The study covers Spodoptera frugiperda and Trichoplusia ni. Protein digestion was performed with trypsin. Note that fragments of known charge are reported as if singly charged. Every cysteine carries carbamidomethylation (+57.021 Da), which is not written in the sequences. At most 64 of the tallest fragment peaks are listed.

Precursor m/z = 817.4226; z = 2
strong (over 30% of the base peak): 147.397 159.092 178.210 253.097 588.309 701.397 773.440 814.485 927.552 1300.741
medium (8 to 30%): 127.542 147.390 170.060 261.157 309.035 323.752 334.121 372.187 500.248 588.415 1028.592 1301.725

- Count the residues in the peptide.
  Its length is 14 residues.

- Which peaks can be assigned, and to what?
  159.09	imm. W
588.31	y5
1300.74	y12
814.49	y7
701.40	y6
927.55	y8
372.19	y3-NH3
334.12	b2
500.25	y4-NH3
261.16	y2
1028.59	y9

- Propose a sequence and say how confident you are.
  WM[Oxidation]GNTTLLLAQQNK
Est. probability: 0.99

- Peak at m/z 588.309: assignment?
  Ion: y5. m/z: 588.309. Corresponds to the last 5 residues (AQQNK), charge 1+.

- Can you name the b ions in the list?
  b2.